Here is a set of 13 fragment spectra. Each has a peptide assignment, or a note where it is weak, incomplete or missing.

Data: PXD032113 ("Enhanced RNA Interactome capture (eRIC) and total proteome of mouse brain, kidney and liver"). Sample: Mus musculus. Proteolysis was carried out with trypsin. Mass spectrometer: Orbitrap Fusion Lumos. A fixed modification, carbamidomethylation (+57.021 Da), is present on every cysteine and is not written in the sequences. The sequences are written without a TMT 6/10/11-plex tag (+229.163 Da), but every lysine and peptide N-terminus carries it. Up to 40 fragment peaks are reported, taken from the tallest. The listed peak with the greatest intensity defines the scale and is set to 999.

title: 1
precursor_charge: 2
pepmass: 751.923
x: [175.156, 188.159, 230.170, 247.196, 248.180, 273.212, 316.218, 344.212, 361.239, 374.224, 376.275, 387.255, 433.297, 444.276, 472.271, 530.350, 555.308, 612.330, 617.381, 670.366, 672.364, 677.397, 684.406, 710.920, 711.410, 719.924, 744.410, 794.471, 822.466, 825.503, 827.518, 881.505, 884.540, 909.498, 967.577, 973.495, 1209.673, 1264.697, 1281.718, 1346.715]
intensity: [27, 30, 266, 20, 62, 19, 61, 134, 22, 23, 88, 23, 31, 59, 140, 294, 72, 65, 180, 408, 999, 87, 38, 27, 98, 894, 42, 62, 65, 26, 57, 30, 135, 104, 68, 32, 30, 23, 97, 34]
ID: NQM[+15.9949]GPISPGK
Estimated probability: 99%
Share of listed intensity explained: 55%
Fragment annotation: y1 = 376.275; y2 = 433.297; y3 = 530.350; y4 = 617.381; y6 = 827.518; y7 = 884.540; b1 = 344.212; b2 = 472.271; b7 = 973.495; y8-CH4SO = 967.577; b3-CH4SO = 555.308; b4-CH4SO = 612.330; b6-CH4SO = 822.466; b7-CH4SO = 909.498; a1 = 316.218; a2 = 444.276; parent-CH4SO++ = 719.924; cleaved tag = 230.170

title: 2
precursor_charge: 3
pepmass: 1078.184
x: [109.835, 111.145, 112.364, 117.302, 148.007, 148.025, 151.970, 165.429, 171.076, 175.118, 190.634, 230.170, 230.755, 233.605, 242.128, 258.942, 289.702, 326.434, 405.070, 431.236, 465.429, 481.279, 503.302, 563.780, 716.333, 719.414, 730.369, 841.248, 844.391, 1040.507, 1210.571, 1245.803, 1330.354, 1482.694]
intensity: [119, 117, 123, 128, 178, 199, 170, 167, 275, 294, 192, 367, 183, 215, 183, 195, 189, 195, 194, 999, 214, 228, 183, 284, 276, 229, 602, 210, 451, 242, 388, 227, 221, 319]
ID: GDRGDP[+15.9949]GPAGLP[+15.9949]GSQGAP[+15.9949]GTP[+15.9949]GPVGAP[+15.9949]GDAGQR
Estimated probability: 30%
Fragment annotation: y1 = 175.118; y4 = 431.236; y7 = 716.333; y9 = 844.391; y11 = 1040.507; y13 = 1210.571; b5 = 730.369; cleaved tag = 230.170

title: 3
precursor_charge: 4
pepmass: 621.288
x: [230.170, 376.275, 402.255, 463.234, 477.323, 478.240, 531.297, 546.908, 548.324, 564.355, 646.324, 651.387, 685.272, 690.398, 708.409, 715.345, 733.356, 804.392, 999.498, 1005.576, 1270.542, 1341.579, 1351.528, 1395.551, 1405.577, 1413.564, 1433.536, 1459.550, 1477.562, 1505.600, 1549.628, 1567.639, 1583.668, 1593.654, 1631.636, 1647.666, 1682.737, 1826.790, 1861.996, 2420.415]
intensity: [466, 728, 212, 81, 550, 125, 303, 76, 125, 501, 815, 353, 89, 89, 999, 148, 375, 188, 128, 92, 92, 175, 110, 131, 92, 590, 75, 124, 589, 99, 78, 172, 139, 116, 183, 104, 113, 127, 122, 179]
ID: TAEDSATAM[+15.9949]NSDPTVGSSTK and a calcium ion in place of two protons (+37.947 Da), position not fixed by the fragments
Estimated probability: 90%
Fragment annotation: y1 = 376.275; y2 = 477.323; y3 = 564.355; y4 = 651.387; y5 = 708.409; y8 = 1005.576; b2 = 402.255; b3 = 531.297; b4 = 646.324; b5 = 733.356; b6 = 804.392; b12 = 1477.562; y5-H2O = 690.398; b5-H2O = 715.345; b12-CH4SO = 1413.564; b12-H2O = 1459.550; cleaved tag = 230.170

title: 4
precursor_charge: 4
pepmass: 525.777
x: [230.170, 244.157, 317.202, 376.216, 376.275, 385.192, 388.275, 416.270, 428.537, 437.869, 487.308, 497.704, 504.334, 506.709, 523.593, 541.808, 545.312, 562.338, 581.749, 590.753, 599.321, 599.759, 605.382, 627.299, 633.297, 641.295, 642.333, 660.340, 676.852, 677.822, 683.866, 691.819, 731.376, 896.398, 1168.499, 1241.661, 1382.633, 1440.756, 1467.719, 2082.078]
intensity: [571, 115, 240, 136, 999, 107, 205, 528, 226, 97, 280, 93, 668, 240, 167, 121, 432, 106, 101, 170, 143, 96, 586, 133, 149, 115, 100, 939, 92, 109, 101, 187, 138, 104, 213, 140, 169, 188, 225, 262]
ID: SVEDAQDVSLALTQK, carrying a calcium ion in place of two protons (+37.947 Da) at an undetermined site
Estimated probability: 90%
Fragment annotation: y1 = 376.275; y2 = 504.334; y3 = 605.382; y9 = 1241.661; y11 = 1440.756; b1 = 317.202; b2 = 416.270; b3 = 545.312; b4 = 660.340; b5 = 731.376; b11 = 1382.633; y2-NH3 = 487.308; y2-NH3++ = 244.157; y10-NH3++ = 676.852; b4-H2O = 642.333; a2 = 388.275; cleaved tag = 230.170

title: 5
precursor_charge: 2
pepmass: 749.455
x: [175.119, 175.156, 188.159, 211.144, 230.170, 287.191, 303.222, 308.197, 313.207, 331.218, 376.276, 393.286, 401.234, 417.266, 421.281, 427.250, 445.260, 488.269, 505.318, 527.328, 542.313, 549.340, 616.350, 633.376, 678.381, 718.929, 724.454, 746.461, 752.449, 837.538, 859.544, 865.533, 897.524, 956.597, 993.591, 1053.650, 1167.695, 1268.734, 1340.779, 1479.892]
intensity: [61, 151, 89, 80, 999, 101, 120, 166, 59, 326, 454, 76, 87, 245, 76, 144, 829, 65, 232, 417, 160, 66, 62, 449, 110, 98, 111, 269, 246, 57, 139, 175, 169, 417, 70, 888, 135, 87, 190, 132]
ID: TNPPLIQEK
Estimated probability: 99%
Share of listed intensity explained: 85%
Fragment annotation: y1 = 376.276; y2 = 505.318; y3 = 633.376; y4 = 746.461; y5 = 859.544; y6 = 956.597; y7 = 1053.650; y7++ = 527.328; y8 = 1167.695; b1 = 331.218; b2 = 445.260; b3 = 542.313; b5 = 752.449; b6 = 865.533; b7 = 993.591; y3-NH3 = 616.350; b2-H2O = 427.250; a1 = 303.222; a2 = 417.266; a5 = 724.454; a6 = 837.538; internal-PL = 211.144; internal-PPL = 308.197; internal-PPLI = 421.281; internal-PPLIQ = 549.340; internal-PPLIQE = 678.381; cleaved tag = 230.170

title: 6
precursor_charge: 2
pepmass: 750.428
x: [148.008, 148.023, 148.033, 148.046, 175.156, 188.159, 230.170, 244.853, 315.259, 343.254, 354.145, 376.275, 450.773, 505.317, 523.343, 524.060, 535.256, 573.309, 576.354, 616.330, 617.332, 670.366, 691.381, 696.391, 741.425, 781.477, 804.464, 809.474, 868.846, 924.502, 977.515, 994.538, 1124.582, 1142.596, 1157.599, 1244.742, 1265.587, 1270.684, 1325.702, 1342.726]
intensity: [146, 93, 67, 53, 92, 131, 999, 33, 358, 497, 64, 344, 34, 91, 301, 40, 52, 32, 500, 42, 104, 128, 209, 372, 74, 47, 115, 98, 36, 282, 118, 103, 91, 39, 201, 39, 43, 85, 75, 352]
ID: LYW[+3.9949]IDAEK
Estimated probability: 90%
Share of listed intensity explained: 68%
Fragment annotation: y1 = 376.275; y2 = 505.317; y3 = 576.354; y4 = 691.381; y5 = 804.464; y6 = 994.538; y7 = 1157.599; b1 = 343.254; b3 = 696.391; b4 = 809.474; b5 = 924.502; b7 = 1124.582; a1 = 315.259; a4 = 781.477; parent-H2O++ = 741.425; internal-YW[+3.9949] = 354.145; cleaved tag = 230.170

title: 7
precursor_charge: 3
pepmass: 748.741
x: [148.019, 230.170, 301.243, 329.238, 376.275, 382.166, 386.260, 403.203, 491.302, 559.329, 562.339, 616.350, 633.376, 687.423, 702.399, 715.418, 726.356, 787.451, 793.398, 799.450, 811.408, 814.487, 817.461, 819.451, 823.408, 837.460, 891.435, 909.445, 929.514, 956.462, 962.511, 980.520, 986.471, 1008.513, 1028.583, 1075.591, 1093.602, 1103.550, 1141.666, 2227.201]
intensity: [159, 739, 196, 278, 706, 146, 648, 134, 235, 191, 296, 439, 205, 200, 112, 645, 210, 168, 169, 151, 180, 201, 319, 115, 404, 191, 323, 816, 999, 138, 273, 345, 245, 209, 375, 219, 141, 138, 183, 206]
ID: no reliable match

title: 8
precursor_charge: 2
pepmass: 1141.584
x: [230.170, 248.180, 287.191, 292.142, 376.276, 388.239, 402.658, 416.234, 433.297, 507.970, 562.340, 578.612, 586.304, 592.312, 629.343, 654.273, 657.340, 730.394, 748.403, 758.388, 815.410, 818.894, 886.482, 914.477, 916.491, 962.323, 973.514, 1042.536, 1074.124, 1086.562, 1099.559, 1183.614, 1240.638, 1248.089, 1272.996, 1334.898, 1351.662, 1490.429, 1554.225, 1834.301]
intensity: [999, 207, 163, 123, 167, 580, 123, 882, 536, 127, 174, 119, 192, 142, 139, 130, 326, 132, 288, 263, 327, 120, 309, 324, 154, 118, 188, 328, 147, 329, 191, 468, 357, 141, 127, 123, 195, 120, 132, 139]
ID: GEP[+15.9949]GATGVQGPP[+15.9949]GPAGEEGK
Estimated probability: 75%
Fragment annotation: y1 = 376.276; y2 = 433.297; y3 = 562.340; y5 = 748.403; y7 = 916.491; y8 = 973.514; y9 = 1086.562; y10 = 1183.614; y10++ = 592.312; y11 = 1240.638; b1 = 287.191; b2 = 416.234; b4 = 586.304; b5 = 657.340; b6 = 758.388; b7 = 815.410; b8 = 914.477; b9 = 1042.536; b10 = 1099.559; y5-H2O = 730.394; y12-NH3 = 1351.662; a2 = 388.239; a5 = 629.343; a8 = 886.482; cleaved tag = 230.170

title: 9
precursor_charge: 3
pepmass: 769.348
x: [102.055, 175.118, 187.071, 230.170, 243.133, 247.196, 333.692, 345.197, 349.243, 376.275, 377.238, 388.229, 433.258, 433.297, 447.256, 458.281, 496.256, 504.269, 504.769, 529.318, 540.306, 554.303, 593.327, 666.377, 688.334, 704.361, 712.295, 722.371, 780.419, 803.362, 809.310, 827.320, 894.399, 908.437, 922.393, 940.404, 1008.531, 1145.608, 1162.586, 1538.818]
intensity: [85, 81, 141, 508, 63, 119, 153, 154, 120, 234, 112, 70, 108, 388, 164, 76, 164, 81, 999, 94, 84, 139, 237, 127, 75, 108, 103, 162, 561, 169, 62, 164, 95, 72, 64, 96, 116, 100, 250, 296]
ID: DIDDDLEGEVTEECGK, carrying an aluminium ion in place of three protons (+23.958 Da) at an undetermined site
Estimated probability: 90%
Fragment annotation: y1 = 376.275; y2 = 433.297; y3 = 593.327; y4 = 722.371; b1 = 345.197; b2 = 458.281; b4 = 712.295; b5 = 827.320; b6 = 940.404; y4-H2O = 704.361; b5-H2O = 809.310; b6-H2O = 922.393; immonium E = 102.055; cleaved tag = 230.170

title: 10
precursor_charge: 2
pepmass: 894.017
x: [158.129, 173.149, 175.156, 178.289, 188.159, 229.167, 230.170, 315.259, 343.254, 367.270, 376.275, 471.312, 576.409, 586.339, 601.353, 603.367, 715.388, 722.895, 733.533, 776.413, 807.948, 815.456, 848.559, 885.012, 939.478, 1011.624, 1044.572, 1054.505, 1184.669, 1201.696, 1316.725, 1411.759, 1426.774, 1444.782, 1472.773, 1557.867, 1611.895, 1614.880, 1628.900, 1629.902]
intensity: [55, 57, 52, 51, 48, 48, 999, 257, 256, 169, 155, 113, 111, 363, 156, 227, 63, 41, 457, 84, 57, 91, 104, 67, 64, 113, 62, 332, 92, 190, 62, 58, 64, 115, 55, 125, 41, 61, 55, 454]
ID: IQDW[+3.9949]YDKK
Estimated probability: 90%
Share of listed intensity explained: 69%
Fragment annotation: y1 = 376.275; y2 = 733.533; y3 = 848.559; y4 = 1011.624; y5 = 1201.696; y5++ = 601.353; y6 = 1316.725; y7 = 1444.782; y7++ = 722.895; b1 = 343.254; b2 = 471.312; b3 = 586.339; b4 = 776.413; b5 = 939.478; b6 = 1054.505; b7 = 1411.759; y5-NH3 = 1184.669; y7-H2O = 1426.774; a1 = 315.259; parent-H2O++ = 885.012; cleaved tag = 230.170

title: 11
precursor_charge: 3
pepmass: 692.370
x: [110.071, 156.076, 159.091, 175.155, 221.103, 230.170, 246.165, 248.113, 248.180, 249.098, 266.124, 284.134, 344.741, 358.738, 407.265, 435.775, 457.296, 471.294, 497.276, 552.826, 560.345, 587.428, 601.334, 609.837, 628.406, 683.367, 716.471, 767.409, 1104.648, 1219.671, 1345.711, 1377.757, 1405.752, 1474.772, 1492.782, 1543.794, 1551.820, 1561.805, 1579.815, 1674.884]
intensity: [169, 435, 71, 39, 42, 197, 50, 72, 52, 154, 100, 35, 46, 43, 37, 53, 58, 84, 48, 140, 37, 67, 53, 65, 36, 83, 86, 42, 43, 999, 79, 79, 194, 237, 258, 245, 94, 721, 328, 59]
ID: KEPGAYDWSSIVQH
Estimated probability: 99%
Share of listed intensity explained: 80%
Termini: one end was not made by the enzyme
Fragment annotation: y1 = 156.076; y2 = 284.134; b1 = 587.428; b2 = 716.471; b2++ = 358.738; b3++ = 407.265; b4++ = 435.775; b5++ = 471.294; b6 = 1104.648; b6++ = 552.826; b7 = 1219.671; b8 = 1405.752; b9 = 1492.782; b10 = 1579.815; y2-H2O = 266.124; b7-H2O++ = 601.334; b9-H2O = 1474.772; b10-H2O = 1561.805; b11-H2O = 1674.884; a8 = 1377.757; a10 = 1551.820; immonium H = 110.071; immonium W = 159.091; cleaved tag = 230.170

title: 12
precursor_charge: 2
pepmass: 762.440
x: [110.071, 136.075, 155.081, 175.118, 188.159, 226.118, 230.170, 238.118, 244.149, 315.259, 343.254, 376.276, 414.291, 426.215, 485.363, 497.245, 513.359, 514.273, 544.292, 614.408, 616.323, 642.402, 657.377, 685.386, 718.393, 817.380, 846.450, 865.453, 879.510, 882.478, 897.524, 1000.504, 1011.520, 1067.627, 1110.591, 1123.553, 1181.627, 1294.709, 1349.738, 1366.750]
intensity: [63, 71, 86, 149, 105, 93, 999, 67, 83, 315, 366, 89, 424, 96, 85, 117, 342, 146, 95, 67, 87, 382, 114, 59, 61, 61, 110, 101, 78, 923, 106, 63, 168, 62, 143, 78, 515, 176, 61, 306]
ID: IAVQ[+0.9840]PGTLGPQGR
Estimated probability: 99%
Share of listed intensity explained: 75%
Fragment annotation: y1 = 175.118; y5 = 514.273; y9 = 882.478; y10 = 1011.520; y11 = 1110.591; y12 = 1181.627; b1 = 343.254; b2 = 414.291; b3 = 513.359; b4 = 642.402; b7 = 897.524; b9 = 1067.627; y5-NH3 = 497.245; y9-NH3 = 865.453; b7-H2O = 879.510; a1 = 315.259; a3 = 485.363; a4 = 614.408; internal-PG = 155.081; internal-PQ = 226.118; cleaved tag = 230.170

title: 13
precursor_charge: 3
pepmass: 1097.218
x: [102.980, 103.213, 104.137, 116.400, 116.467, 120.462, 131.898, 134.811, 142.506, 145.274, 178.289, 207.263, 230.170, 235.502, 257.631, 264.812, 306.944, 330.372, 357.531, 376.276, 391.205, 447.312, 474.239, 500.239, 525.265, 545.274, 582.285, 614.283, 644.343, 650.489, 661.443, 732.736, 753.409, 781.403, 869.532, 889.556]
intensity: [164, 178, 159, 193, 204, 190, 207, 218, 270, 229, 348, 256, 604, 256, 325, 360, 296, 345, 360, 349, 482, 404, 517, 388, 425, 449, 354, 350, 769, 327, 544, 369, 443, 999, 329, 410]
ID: EDAVHAM[+15.9949]NNLNGTELEGSCLEVTLAK
Estimated probability: 90%
Share of listed intensity explained: 51%
Fragment annotation: y1 = 376.276; y2 = 447.312; y4 = 661.443; y6 = 889.556; b2 = 474.239; b3 = 545.274; b4 = 644.343; b5 = 781.403; b5++ = 391.205; b7++ = 500.239; b9++ = 614.283; a5 = 753.409; cleaved tag = 230.170